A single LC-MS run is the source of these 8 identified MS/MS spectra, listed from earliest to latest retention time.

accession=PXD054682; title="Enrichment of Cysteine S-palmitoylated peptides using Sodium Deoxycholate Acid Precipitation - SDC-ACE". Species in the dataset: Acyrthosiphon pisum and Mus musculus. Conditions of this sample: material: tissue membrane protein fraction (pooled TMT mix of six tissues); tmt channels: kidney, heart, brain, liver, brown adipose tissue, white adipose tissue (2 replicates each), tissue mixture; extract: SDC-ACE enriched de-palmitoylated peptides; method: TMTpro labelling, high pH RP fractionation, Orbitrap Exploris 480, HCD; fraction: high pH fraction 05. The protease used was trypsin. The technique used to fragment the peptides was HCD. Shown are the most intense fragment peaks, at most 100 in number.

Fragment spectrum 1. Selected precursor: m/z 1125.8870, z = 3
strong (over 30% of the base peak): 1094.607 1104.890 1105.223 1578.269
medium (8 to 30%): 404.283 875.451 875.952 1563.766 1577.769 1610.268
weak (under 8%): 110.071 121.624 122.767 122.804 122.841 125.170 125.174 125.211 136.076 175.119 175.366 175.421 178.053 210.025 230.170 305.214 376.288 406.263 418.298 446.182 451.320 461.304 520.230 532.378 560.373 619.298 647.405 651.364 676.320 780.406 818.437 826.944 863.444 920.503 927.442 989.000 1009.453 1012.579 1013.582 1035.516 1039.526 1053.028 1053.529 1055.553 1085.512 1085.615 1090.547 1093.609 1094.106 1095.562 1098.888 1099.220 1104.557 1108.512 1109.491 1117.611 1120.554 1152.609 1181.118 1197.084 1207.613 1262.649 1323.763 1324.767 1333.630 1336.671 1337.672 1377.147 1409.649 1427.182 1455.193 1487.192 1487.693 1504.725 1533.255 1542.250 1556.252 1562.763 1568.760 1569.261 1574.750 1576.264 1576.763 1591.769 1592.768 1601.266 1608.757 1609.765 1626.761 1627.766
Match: [+304.2071]-VGVSGSEASEALSRDPETLLGYSM[+15.9949]VGC[+57.0215]QR
Conf.: fairly confident, 90%
Cleavages seen: 11 of 28
Interpreted peaks: 175.119: y1 | 520.230: y4 | 619.298: y5 | 1626.761: y14 | 404.283: b1 | 461.304: b2 | 560.373: b3 | 647.405: b4 | 920.503: b7 | 1207.613: b10 | 875.451: b15++ | 1095.562: b19++ | 1601.266: b28++ | 446.182: y3-NH3 | 1009.453: y9-CH4SO | 1336.671: y12-CH4SO | 1562.763: y14-CH4SO | 1608.757: y14-H2O | 1592.768: b28-NH3++ | 376.288: a1 | 532.378: a3 | 1104.557: precursor-CH4SO+++ | 136.076: Imm-Y | 305.214: cleaved tag | 875.952: b15++ iso1 | 1337.672: y12-CH4SO iso1 | 1563.766: y14-CH4SO iso1 | 1609.765: y14-H2O iso1 | 1627.766: y14 iso1

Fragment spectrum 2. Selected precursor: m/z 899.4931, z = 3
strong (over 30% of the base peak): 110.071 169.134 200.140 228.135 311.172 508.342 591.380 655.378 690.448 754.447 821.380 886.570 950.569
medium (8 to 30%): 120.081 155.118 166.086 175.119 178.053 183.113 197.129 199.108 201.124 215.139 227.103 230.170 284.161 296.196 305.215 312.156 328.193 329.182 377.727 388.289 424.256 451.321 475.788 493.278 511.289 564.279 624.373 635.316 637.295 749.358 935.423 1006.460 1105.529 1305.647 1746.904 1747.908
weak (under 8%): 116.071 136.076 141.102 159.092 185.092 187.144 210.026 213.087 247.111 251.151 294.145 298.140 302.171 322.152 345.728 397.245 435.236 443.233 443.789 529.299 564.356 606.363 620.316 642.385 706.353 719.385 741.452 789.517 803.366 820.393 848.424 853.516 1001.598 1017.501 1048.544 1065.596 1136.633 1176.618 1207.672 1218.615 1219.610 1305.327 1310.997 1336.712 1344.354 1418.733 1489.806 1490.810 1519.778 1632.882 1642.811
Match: NITLSLVANPSHLEAADPVVM[+15.9949]GK[+304.2071]
Conf.: confident, 99%
Cleavages seen: 15 of 22
Interpreted peaks: 451.321: y1 | 508.342: y2 | 655.378: y3 | 328.193: y3++ | 754.447: y4 | 377.727: y4++ | 853.516: y5 | 950.569: y6 | 475.788: y6++ | 1065.596: y7 | 1136.633: y8 | 1207.672: y9 | 1336.712: y10 | 228.135: b2 | 329.182: b3 | 529.299: b5 | 642.385: b6 | 741.452: b7 | 1489.806: b14 | 1746.904: b17 | 591.380: y3-CH4SO | 296.196: y3-CH4SO++ | 690.448: y4-CH4SO | 345.728: y4-CH4SO++ | 789.517: y5-CH4SO | 886.570: y6-CH4SO | 443.789: y6-CH4SO++ | 1001.598: y7-CH4SO | 311.172: b3-H2O | 312.156: b3-NH3 | 424.256: b4-H2O | 511.289: b5-H2O | 624.373: b6-H2O | 200.140: a2 | 169.134: int. PV-CO | 183.113: int. LS-H2O | 185.092: int. PS | 187.144: int. IT-CO | 197.129: int. PV | 201.124: int. LS | 213.087: int. DP | 215.139: int. IT | 247.111: int. VM[+15.9949] | 251.151: int. HL | 284.161: int. TLS-H2O | 302.171: int. TLS | 322.152: int. PSH | 435.236: int. PSHL | 443.233: int. PVVM[+15.9949] | 564.279: int. PSHLE | 635.316: int. PSHLEA | 110.071: Imm-H | 305.215: cleaved tag | 1490.810: b14 iso1 | 1747.908: b17 iso1

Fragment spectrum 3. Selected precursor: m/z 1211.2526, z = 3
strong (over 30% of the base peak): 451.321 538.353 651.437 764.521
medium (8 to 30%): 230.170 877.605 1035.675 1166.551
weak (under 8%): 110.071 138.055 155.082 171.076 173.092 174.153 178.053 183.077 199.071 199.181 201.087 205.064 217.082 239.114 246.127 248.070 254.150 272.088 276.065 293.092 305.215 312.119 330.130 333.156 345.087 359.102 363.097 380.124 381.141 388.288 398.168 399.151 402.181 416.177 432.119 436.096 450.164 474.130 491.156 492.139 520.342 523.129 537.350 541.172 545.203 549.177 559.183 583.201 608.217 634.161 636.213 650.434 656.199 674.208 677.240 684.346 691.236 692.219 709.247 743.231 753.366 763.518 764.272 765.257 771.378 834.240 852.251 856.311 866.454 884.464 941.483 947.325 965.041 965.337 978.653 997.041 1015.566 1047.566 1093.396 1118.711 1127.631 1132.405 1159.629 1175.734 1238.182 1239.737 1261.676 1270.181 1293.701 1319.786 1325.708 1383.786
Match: EAESC[+57.0215]DC[+57.0215]LQGFQLTHSLGGGTGSGM[+15.9949]GTLLISK[+304.2071]
Conf.: confident, 99%
Cleavages seen: 17 of 31
Interpreted peaks: 451.321: y1 | 538.353: y2 | 651.437: y3 | 764.521: y4 | 877.605: y5 | 978.653: y6 | 1035.675: y7 | 1239.737: y9 | 1383.786: y11 | 997.041: y18++ | 1047.566: y19++ | 1270.181: y23++ | 201.087: b2 | 330.130: b3 | 692.219: b6 | 852.251: b7 | 965.337: b8 | 1093.396: b9 | 520.342: y2-H2O | 1118.711: y8-CH4SO | 1175.734: y9-CH4SO | 1319.786: y11-CH4SO | 965.041: y18-CH4SO++ | 1015.566: y19-CH4SO++ | 1159.629: y21-NH3++ | 1238.182: y23-CH4SO++ | 1261.676: y23-NH3++ | 1325.708: y24-NH3++ | 183.077: b2-H2O | 312.119: b3-H2O | 399.151: b4-H2O | 559.183: b5-H2O | 674.208: b6-H2O | 834.240: b7-H2O | 947.325: b8-H2O | 1132.405: b10-H2O | 173.092: a2 | 199.071: int. ES-H2O | 205.064: int. GM[+15.9949] | 217.082: int. ES | 239.114: int. TH | 248.070: int. SC[+57.0215] | 276.065: int. C[+57.0215]D | 333.156: int. QGF | 345.087: int. SC[+57.0215]D-H2O | 363.097: int. SC[+57.0215]D | 402.181: int. C[+57.0215]LQ | 436.096: int. C[+57.0215]DC[+57.0215] | 492.139: int. ESC[+57.0215]D | 523.129: int. SC[+57.0215]DC[+57.0215] | 549.177: int. C[+57.0215]DC[+57.0215]L | 110.071: Imm-H | 305.215: cleaved tag

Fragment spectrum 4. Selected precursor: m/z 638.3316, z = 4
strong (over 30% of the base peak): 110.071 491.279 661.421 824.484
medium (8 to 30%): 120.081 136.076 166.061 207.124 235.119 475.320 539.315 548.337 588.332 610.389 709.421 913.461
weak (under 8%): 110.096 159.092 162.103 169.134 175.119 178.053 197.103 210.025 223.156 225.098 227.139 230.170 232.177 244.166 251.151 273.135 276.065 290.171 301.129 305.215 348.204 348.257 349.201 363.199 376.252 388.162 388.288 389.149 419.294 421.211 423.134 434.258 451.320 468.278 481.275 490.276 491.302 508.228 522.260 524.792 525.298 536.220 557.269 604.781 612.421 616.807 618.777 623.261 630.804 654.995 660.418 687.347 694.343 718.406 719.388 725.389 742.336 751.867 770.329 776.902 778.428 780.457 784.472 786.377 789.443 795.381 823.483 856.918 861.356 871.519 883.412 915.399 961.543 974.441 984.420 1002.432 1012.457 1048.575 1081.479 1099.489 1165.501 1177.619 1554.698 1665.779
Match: [+304.2071]-ADPHLC[+57.0215]DFLESHYLD[-18.0106]K[+304.2071]
Conf.: fairly confident, 90%
Cleavages seen: 15 of 15
Interpreted peaks: 451.320: y1 | 548.337: y2 | 661.421: y3 | 824.484: y4 | 961.543: y5 | 481.275: y5++ | 1048.575: y6 | 524.792: y6++ | 1177.619: y7 | 719.388: y9++ | 776.902: y10++ | 856.918: y11++ | 913.461: y12++ | 654.995: y13+++ | 376.252: b1 | 491.279: b2 | 588.332: b3 | 725.389: b4 | 363.199: b4++ | 557.269: b7++ | 630.804: b8++ | 687.347: b9++ | 751.867: b10++ | 795.381: b11++ | 786.377: b11-H2O++ | 348.257: a1 | 197.103: int. SH-CO | 207.124: int. PH-CO | 223.156: int. HL-CO | 225.098: int. SH | 235.119: int. PH | 251.151: int. HL | 273.135: int. HY-CO | 276.065: int. C[+57.0215]D | 301.129: int. HY | 348.204: int. PHL | 388.162: int. SHY | 389.149: int. LC[+57.0215]D | 423.134: int. C[+57.0215]DF | 536.220: int. LC[+57.0215]DF | 623.261: int. PHLC[+57.0215]D | 770.329: int. PHLC[+57.0215]DF | 110.071: Imm-H | 120.081: Imm-F | 136.076: Imm-Y | 305.215: cleaved tag | 525.298: y6++ iso1

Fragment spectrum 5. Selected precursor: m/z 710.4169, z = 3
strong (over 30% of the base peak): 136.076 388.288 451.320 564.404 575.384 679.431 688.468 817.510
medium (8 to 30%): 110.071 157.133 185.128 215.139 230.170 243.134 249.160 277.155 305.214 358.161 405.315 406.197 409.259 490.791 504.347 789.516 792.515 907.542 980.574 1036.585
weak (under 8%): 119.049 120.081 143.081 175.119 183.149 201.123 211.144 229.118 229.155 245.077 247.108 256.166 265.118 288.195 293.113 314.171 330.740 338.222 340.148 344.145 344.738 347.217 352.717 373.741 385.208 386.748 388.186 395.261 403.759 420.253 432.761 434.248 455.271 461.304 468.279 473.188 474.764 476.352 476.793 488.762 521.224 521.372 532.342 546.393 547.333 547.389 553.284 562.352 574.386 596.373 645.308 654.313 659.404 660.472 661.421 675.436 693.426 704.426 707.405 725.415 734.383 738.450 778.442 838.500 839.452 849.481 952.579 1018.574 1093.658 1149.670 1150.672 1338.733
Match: K[+304.2071]AALEYLEDIDLK[+304.2071]
Conf.: confident, 98%
Cleavages seen: 11 of 12
Interpreted peaks: 451.320: y1 | 564.404: y2 | 679.431: y3 | 792.515: y4 | 907.542: y5 | 1036.585: y6 | 1149.670: y7 | 504.347: b2 | 575.384: b3 | 288.195: b3++ | 688.468: b4 | 344.738: b4++ | 817.510: b5 | 409.259: b5++ | 980.574: b6 | 490.791: b6++ | 1093.658: b7 | 547.333: b7++ | 546.393: y2-H2O | 661.421: y3-H2O | 1018.574: y6-H2O | 405.315: a1 | 476.352: a2 | 547.389: a3 | 660.472: a4 | 789.516: a5 | 952.579: a6 | 143.081: int. AA | 157.133: int. AL-CO | 185.128: int. AL | 201.123: int. DI-CO | 215.139: int. LE-CO | 229.118: int. DI | 243.134: int. LE | 245.077: int. ED | 249.160: int. YL-CO | 256.166: int. AAL | 265.118: int. EY-CO | 277.155: int. YL | 293.113: int. EY | 314.171: int. ALE | 340.148: int. LED-H2O | 344.145: int. DID | 358.161: int. LED | 385.208: int. AALE | 388.186: int. LEY-H2O | 406.197: int. LEY | 473.188: int. EDID | 521.224: int. YLED | 136.076: Imm-Y | 305.214: cleaved tag | 1150.672: y7 iso1

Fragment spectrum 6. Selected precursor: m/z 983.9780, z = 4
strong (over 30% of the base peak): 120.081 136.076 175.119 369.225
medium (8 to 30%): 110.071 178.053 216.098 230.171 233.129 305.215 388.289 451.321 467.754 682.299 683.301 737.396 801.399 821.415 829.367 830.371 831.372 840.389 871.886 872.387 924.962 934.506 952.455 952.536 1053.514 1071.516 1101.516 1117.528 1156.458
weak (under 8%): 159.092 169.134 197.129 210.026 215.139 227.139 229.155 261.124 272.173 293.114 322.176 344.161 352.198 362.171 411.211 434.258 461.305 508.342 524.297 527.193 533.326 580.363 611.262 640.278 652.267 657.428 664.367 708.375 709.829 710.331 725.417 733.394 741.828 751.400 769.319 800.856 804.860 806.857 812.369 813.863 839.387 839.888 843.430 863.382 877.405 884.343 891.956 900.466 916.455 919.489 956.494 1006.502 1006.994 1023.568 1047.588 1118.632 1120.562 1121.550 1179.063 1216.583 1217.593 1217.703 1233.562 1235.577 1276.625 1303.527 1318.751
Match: EEMHLEDSANFIK[+304.2071]YETNLTFVGC[+57.0215]VGM[+15.9949]LDPPR
Conf.: confident, 99%
Cleavages seen: 14 of 30
Interpreted peaks: 175.119: y1 | 272.173: y2 | 369.225: y3 | 801.399: y7 | 900.466: y8 | 1216.583: y11 | 527.193: b4 | 640.278: b5 | 769.319: b6 | 884.343: b7 | 1156.458: b10 | 1303.527: b11 | 652.267: b11++ | 924.962: b13++ | 1006.502: b14++ | 352.198: y3-NH3 | 737.396: y7-CH4SO | 1053.514: y10-CH4SO | 952.455: y17-H2O++ | 916.455: b13-NH3++ | 1276.625: b19-H2O++ | 197.129: int. LT-H2O | 215.139: int. LT | 216.098: int. TN | 293.114: int. YE | 725.417: int. K[+304.2071]YE | 110.071: Imm-H | 120.081: Imm-F | 136.076: Imm-Y | 305.215: cleaved tag | 1217.593: y11 iso1

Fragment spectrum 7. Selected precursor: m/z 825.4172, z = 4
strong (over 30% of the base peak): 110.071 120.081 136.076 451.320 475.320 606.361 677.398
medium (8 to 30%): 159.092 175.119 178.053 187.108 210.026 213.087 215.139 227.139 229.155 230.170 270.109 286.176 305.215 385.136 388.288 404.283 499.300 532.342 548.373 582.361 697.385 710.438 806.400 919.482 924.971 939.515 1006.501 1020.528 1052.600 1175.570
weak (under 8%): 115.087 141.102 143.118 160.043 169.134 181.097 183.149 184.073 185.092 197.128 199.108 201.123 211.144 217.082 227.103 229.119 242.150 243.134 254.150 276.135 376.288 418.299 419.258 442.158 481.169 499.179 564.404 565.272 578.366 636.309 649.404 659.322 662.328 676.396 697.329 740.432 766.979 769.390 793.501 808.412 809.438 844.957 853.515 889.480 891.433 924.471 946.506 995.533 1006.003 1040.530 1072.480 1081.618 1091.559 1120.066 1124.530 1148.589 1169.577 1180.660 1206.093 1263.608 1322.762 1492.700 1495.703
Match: [+304.2071]-VAMAPDGN[+0.9840]GGLYC[+57.0215]ALADHQILEDMK[+304.2071]
Conf.: confident, 99%
Cleavages seen: 15 of 24
Interpreted peaks: 451.320: y1 | 582.361: y2 | 697.385: y3 | 939.515: y5 | 1052.600: y6 | 1180.660: y7 | 924.471: y13++ | 1006.003: y14++ | 404.283: b1 | 475.320: b2 | 606.361: b3 | 677.398: b4 | 889.480: b6 | 946.506: b7 | 1175.570: b10 | 376.288: a1 | 578.366: a3 | 649.404: a4 | 185.092: int. PD-CO | 213.087: int. PD | 215.139: int. LE-CO | 242.150: int. QI | 243.134: int. LE | 270.109: int. PDG | 385.136: int. PDGN[+0.9840] | 442.158: int. PDGN[+0.9840]G | 499.179: int. PDGN[+0.9840]GG | 110.071: Imm-H | 136.076: Imm-Y | 305.215: cleaved tag | 924.971: y13++ iso1 | 1006.501: y14++ iso1

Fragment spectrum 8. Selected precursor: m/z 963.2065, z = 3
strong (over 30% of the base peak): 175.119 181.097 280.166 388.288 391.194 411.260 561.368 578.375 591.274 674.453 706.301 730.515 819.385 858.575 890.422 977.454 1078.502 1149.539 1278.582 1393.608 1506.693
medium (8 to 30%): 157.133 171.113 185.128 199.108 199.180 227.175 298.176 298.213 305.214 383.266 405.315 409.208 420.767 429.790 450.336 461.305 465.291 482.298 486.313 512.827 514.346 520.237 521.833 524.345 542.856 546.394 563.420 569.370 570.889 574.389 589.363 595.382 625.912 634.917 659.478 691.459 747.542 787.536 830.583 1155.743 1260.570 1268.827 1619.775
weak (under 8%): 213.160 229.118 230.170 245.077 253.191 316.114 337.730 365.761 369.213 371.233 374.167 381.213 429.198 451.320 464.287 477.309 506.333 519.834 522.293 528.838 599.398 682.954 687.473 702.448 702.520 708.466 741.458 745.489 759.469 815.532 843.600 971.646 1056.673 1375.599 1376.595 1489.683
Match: ALIK[+304.2071]QPTVLILDEATSALDAESER
Conf.: confident, 99%
Cleavages seen: 20 of 23
Interpreted peaks: 175.119: y1 | 391.194: y3 | 520.237: y4 | 591.274: y5 | 706.301: y6 | 819.385: y7 | 890.422: y8 | 977.454: y9 | 1078.502: y10 | 1149.539: y11 | 1278.582: y12 | 1393.608: y13 | 1506.693: y14 | 1619.775: y15 | 185.128: b2 | 298.213: b3 | 730.515: b4 | 365.761: b4++ | 858.575: b5 | 429.790: b5++ | 1056.673: b7 | 528.838: b7++ | 1155.743: b8 | 578.375: b8++ | 1268.827: b9 | 634.917: b9++ | 691.459: b10++ | 374.167: y3-NH3 | 1260.570: y12-H2O | 1375.599: y13-H2O | 519.834: b7-H2O++ | 569.370: b8-H2O++ | 625.912: b9-H2O++ | 157.133: a2 | 702.520: a4 | 830.583: a5 | 171.113: int. PT-CO | 181.097: int. PT-H2O | 199.108: int. PT | 199.180: int. LI-CO | 213.160: int. VL | 227.175: int. LI | 229.118: int. LD | 245.077: int. DE | 280.166: int. PTV-H2O | 298.176: int. PTV | 316.114: int. DEA | 411.260: int. PTVL | 429.198: int. LDEA | 524.345: int. PTVLI | 546.394: int. IK[+304.2071] | 561.368: int. K[+304.2071]Q | 659.478: int. LIK[+304.2071] | 674.453: int. IK[+304.2071]Q | 759.469: int. K[+304.2071]QPT | 787.536: int. LIK[+304.2071]Q | 305.214: cleaved tag | 1376.595: y13-H2O iso1